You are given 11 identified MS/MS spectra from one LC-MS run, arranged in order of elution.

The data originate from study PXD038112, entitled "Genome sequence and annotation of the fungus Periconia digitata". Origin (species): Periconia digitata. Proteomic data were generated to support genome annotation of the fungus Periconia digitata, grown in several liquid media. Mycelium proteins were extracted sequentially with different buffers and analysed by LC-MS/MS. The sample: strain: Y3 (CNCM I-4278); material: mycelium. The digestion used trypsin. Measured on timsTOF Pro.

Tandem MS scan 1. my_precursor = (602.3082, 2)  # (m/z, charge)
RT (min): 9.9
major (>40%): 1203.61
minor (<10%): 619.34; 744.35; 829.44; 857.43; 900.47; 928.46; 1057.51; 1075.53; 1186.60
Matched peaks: b6 = 744.35 | b7 = 857.43 | b8 = 928.46 | b9 = 1057.51 | a7 = 829.44
First choice: LRDTEELAEK 90%
PTMs: none; Share of listed intensity explained: 15%; Taxon: Periconia digitata; Measured neutral mass: 1202.602 Da; Order not shown by the fragments: L1-E6

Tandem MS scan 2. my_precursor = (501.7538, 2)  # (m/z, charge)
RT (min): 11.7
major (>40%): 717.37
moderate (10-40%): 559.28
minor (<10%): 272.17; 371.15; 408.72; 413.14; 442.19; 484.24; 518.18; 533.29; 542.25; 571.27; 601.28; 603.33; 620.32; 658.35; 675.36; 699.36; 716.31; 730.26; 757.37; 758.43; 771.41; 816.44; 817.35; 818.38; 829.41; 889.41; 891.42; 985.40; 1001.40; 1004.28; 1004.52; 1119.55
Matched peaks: y5 = 533.29 | y6 = 620.32 | y7 = 717.37 | y8 = 816.44 | y8++ = 408.72 | y7-H2O = 699.36 | internal-PSGELS = 571.27
First choice: GEVPSGELSK 90%
PTMs: none; Share of listed intensity explained: 62%; Taxon: Periconia digitata; Measured neutral mass: 1001.493 Da; Order not shown by the fragments: G1-E2, G6-K10

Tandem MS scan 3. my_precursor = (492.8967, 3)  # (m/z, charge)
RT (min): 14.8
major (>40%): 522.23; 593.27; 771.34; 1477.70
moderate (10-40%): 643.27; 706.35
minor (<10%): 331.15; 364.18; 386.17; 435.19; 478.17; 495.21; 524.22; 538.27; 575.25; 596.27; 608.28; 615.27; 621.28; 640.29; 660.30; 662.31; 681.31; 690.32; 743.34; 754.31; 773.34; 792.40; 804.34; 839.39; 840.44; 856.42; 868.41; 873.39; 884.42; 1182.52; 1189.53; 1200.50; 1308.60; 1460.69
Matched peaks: y3 = 435.19 | y4 = 522.23 | y5 = 593.27 | y6 = 706.35 | b5 = 643.27 | b6 = 771.34 | b6++ = 386.17 | b7 = 884.42 | y5-H2O = 575.25 | y10-H2O = 1182.52 | b6-NH3 = 754.31 | a6 = 743.34 | a7 = 856.42
First choice: YIHDNQLASEMR 90%
PTMs: none; Share of listed intensity explained: 55%; Taxon: Periconia digitata; Measured neutral mass: 1475.668 Da; Order not shown by the fragments: Y1-N5, E10-R12

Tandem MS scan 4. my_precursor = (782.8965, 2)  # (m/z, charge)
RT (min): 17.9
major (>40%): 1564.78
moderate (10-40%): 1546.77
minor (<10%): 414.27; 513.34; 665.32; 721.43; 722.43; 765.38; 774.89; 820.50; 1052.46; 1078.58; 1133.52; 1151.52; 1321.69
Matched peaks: y4 = 414.27 | y5 = 513.34 | y7 = 721.43 | y8 = 820.50 | y10 = 1078.58 | y13 = 1321.69 | b10 = 1052.46 | b11 = 1151.52 | b11-H2O = 1133.52 | parent = 1564.78
First choice: ENGSVEEVHAVPLGK 90%
PTMs: none; Share of listed intensity explained: 87%; Taxon: Periconia digitata; Measured neutral mass: 1563.778 Da; Order not shown by the fragments: E1-N2, G3-V5, H9-A10, P12-K15

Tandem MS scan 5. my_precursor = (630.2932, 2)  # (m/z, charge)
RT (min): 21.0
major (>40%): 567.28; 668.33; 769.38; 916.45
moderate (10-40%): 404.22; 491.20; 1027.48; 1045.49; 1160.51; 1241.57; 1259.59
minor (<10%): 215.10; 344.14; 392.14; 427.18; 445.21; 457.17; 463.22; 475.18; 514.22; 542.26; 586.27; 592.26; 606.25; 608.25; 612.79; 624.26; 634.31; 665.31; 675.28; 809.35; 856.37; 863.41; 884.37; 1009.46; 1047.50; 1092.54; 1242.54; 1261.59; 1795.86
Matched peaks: y4 = 404.22 | y5 = 567.28 | y6 = 668.33 | y7 = 769.38 | y8 = 916.45 | y9 = 1045.49 | y10 = 1160.51 | b2 = 215.10 | b3 = 344.14 | b5 = 592.26 | b7 = 856.37 | y9-H2O = 1027.48 | b6-H2O = 675.28
First choice: VDEFTTYATGR 99%
PTMs: none; Share of listed intensity explained: 70%; Taxon: Periconia digitata; Measured neutral mass: 1258.572 Da; Order not shown by the fragments: A8-R11

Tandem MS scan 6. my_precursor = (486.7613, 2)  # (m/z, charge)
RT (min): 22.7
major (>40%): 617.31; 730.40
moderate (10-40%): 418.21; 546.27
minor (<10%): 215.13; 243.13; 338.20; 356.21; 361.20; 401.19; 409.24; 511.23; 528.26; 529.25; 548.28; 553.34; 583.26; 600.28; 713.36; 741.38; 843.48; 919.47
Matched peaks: y2 = 361.20 | y3 = 418.21 | y4 = 546.27 | y5 = 617.31 | y6 = 730.40 | y7 = 843.48 | b2 = 243.13 | b3 = 356.21 | y3-NH3 = 401.19 | y4-H2O = 528.26 | y4-NH3 = 529.25 | y5-NH3 = 600.28 | y6-NH3 = 713.36 | b3-H2O = 338.20 | b4-H2O = 409.24 | a2 = 215.13
First choice: EILAQGWR 99%
PTMs: none; Share of listed intensity explained: 97%; Taxon: Periconia digitata; Measured neutral mass: 971.508 Da; Order not shown by the fragments: W7-R8

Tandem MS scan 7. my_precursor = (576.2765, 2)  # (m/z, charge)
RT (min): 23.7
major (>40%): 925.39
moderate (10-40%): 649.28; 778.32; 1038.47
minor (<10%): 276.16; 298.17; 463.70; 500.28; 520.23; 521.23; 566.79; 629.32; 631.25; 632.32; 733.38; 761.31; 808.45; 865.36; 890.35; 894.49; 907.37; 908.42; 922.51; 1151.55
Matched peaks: y4 = 520.23 | y5 = 649.28 | y6 = 778.32 | y7 = 925.39 | y8 = 1038.47 | parent = 1151.55
First choice: ILFEEDETR 99%
PTMs: none; Share of listed intensity explained: 85%; Taxon: Periconia digitata; Measured neutral mass: 1150.538 Da; Order not shown by the fragments: D6-R9

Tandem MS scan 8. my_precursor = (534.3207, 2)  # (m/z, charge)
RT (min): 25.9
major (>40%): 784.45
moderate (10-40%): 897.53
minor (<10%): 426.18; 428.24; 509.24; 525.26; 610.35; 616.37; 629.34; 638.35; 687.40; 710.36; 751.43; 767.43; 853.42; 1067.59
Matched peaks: y5 = 616.37 | y6 = 687.40 | y7 = 784.45 | y8 = 897.53 | y7-NH3 = 767.43 | internal-PAEQVL = 638.35
First choice: AVLPAEQVLK 90%
PTMs: none; Share of listed intensity explained: 87%; Taxon: Periconia digitata; Measured neutral mass: 1066.627 Da; Order not shown by the fragments: A1-V2, E6-K10

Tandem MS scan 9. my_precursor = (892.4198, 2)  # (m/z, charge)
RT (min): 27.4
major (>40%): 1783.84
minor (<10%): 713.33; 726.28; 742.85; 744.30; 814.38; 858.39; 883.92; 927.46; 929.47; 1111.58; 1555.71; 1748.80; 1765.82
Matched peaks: y6 = 713.33 | y7 = 814.38 | y8 = 927.46 | y10 = 1111.58 | y13++ = 742.85 | y14 = 1555.71 | b7 = 744.30 | parent-NH3++ = 883.92 | parent = 1783.84
First choice: DLAEEDALLTGQHTDR 90%
PTMs: none; Share of listed intensity explained: 94%; Taxon: Periconia digitata; Measured neutral mass: 1782.825 Da; Order not shown by the fragments: D1-L2, E4-D6, G11-R16

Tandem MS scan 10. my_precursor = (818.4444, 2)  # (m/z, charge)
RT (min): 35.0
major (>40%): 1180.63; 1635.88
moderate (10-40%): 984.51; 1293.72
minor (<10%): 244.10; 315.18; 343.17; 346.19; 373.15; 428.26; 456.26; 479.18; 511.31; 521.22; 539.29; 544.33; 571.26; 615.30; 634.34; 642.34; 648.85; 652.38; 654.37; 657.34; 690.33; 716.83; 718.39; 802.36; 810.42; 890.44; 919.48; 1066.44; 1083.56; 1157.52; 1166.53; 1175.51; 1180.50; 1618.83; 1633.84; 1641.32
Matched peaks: y9 = 984.51 | y10 = 1083.56 | y11 = 1180.63 | y12 = 1293.72 | b2 = 244.10 | b3 = 343.17 | b4 = 456.26 | b6 = 652.38 | a3 = 315.18 | parent = 1635.88
First choice: WGVIPVPAGENEIVR 90%
PTMs: none; Share of listed intensity explained: 80%; Taxon: Periconia digitata; Measured neutral mass: 1634.874 Da; Order not shown by the fragments: W1-G2, P7-R15

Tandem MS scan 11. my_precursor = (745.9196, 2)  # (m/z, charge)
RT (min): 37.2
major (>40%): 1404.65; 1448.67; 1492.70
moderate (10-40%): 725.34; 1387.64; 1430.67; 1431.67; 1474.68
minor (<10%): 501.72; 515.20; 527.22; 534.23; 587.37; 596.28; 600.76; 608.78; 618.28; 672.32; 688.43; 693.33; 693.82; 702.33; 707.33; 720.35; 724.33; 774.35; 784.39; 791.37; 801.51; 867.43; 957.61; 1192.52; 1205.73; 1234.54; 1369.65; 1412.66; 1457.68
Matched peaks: y6 = 688.43 | y7 = 801.51 | y9 = 957.61 | y11 = 1205.73 | b7 = 534.23 | b9-H2O = 672.32
First choice: GGGGGTFGVITSVIIR 90%
PTMs: none; Share of listed intensity explained: 4%; Taxon: Periconia digitata; Measured neutral mass: 1489.825 Da; Order not shown by the fragments: T6-F7, G8-V9, T11-R16